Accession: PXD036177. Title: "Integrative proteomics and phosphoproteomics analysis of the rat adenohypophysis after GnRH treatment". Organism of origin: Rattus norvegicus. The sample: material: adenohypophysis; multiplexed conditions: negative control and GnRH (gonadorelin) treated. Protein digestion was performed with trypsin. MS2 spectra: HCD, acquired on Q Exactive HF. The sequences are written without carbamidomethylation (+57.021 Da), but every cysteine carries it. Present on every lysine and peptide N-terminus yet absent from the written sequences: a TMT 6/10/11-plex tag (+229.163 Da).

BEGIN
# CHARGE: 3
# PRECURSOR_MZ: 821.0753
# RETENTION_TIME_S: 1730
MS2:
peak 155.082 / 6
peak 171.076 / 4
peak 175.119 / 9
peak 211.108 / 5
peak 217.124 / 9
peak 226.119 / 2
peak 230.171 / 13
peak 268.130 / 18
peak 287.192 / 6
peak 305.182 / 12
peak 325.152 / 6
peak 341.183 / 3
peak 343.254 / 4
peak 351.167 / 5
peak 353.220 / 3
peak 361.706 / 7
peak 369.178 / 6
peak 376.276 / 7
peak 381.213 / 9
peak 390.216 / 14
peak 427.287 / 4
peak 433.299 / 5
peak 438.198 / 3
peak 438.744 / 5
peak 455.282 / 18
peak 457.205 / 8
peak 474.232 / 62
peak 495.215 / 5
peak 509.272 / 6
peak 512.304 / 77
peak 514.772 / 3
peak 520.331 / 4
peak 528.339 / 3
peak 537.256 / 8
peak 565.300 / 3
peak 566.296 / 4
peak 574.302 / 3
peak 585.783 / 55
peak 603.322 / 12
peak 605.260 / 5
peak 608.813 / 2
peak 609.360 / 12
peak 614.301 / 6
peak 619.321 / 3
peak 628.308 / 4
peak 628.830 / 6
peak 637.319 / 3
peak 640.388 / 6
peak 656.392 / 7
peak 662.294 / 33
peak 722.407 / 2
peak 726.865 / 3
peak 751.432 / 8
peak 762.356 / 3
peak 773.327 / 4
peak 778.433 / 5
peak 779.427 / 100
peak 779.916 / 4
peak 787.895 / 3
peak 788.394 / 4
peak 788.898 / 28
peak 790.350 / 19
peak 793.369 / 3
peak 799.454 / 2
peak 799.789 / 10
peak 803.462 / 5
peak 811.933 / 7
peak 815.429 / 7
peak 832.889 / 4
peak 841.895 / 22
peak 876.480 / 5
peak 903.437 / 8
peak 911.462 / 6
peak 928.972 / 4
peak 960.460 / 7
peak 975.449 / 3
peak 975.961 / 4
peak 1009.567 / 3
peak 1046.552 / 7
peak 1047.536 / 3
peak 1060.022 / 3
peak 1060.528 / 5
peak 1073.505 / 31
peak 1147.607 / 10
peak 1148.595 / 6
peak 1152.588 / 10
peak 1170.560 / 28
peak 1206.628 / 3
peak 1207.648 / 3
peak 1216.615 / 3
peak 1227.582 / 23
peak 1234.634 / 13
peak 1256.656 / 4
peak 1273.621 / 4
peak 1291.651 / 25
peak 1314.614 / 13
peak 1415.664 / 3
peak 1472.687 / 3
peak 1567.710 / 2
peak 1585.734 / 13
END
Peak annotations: b_7 = 779.427 | b_4 = 512.304 | y_4 = 474.232 | y_11(2+) = 585.783 | y_6 = 662.294 | y_10 = 1073.505 | y_11 = 1170.560 | b_13 = 1291.651 | y_12 = 1227.582 | y_17(2+) = 841.895 | y_7 = 790.350 | internal GPP[Oxidation] = 268.130 | b_3 = 455.282 | b_12 = 1234.634 | y_13 = 1314.614 | whole tag = 230.171 | y_16 = 1585.734 | b_5 = 609.360 | b_11 = 1147.607 | internal PP[Oxidation]GL = 381.213 | y_1 = 175.119 | y_10(2+) = 537.256 | y_4-17 = 457.205 | a_7 = 751.432 | y_8 = 903.437 | b_10 = 1046.552 | y_9 = 960.460 | internal GP = 155.082 | internal PP[Oxidation]GT = 369.178 | b_1 = 287.192 | internal PP[Oxidation]GLQ = 509.272 | internal GPP[Oxidation]G = 325.152 | b_8 = 876.480 | internal PP[Oxidation] = 211.108 | internal PP[Oxidation]GLQG = 566.296 | internal P[Oxidation]G = 171.076 | a_3 = 427.287 | y_7-17 = 773.327 | y_17-18(2+) = 832.889 | a_12 = 1206.628 | y_14 = 1415.664 | y_15 = 1472.687 | b_12-18 = 1216.615 | internal P[Oxidation]GPP[Oxidation]G = 438.198 | y_20(2+) = 975.449 | y_16(2+) = 793.369 | b_6 = 722.407 | y_16-18 = 1567.710 | internal PAG = 226.119
Proposed peptides:
1) GPAGPP[Oxidation]GPP[Oxidation]GTSGPP[Oxidation]GLQGMP[Oxidation]GER (confidence 75%)